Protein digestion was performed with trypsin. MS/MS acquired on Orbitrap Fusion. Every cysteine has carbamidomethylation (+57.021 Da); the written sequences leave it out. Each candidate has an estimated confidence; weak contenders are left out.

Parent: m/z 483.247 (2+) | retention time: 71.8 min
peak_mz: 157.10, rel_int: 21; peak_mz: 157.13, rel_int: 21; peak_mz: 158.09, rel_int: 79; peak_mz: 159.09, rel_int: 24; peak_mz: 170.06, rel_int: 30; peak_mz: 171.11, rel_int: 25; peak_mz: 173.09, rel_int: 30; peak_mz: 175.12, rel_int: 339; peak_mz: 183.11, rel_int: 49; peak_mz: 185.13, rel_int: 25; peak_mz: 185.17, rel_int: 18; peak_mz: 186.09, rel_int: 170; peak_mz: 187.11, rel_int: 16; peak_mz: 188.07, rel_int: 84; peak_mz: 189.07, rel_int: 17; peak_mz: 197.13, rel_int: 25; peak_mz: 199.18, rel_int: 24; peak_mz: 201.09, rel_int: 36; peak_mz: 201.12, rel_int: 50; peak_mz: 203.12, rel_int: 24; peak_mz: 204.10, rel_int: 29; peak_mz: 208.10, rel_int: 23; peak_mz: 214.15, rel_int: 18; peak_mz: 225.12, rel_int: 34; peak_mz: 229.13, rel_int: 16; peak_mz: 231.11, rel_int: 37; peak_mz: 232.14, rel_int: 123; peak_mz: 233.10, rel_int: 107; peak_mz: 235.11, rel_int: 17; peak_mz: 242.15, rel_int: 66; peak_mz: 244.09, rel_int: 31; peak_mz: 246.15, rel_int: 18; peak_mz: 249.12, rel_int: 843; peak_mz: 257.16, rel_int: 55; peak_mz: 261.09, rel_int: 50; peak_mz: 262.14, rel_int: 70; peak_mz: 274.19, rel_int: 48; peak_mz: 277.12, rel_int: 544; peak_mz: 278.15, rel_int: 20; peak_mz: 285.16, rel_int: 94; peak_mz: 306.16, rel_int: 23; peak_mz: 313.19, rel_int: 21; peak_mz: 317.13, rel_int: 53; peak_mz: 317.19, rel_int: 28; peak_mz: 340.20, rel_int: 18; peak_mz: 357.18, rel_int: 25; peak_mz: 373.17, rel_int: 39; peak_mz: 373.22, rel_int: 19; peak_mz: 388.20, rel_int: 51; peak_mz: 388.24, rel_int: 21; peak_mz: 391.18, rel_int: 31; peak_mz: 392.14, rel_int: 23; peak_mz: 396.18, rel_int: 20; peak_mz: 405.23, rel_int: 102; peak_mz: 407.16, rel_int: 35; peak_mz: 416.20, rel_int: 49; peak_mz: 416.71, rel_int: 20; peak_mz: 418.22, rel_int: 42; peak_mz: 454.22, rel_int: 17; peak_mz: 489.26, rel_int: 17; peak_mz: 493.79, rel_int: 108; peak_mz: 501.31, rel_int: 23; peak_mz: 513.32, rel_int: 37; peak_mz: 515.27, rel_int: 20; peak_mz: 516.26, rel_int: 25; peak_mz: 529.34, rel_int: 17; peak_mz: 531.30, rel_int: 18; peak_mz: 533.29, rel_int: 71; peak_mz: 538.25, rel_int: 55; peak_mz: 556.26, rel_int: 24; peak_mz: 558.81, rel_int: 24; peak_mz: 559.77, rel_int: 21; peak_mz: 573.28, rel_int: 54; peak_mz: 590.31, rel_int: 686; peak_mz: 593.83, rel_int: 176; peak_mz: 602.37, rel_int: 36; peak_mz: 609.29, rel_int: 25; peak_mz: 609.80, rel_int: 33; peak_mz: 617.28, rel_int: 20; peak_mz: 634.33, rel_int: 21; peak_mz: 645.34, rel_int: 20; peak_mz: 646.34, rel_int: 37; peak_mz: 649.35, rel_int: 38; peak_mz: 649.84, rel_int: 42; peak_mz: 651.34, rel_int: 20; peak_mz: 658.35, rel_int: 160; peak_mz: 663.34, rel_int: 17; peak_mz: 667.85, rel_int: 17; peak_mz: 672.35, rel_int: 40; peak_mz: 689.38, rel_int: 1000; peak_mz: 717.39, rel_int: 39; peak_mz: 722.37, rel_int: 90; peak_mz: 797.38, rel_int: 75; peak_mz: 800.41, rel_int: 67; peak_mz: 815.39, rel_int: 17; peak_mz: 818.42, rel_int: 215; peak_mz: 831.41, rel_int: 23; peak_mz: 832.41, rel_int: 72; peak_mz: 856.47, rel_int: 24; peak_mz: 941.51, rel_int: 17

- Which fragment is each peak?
  int. VG: 157.10
y1-NH3: 158.09
y1: 175.12
int. MV-CO: 203.12
int. MV: 231.11
a2: 249.12
y2-NH3: 257.16
y2: 274.19
b2: 277.12
int. VGQ: 285.16
int. GQM: 317.13
y3-NH3: 388.20
y3: 405.23
int. VGQM: 416.20
y4-NH3: 516.26
y4: 533.29
y5-NH3: 573.28
y5: 590.31
y6-NH3: 672.35
y6: 689.38
y7-H2O: 800.41
y7: 818.42

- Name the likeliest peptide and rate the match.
  FEVGQMVR
Match probability: 99%

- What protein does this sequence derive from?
  Nitrile hydratase subunit beta (nthB, Q5LTU7, Ruegeria pomeroyi), residues 132 to 139.

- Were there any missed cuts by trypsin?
  No, none.

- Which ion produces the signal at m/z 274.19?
  m/z 274.19: y2, the last 2 residues (VR), charge 1+.

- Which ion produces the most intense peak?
  m/z 689.38: y6, the last 6 residues (VGQMVR), charge 1+.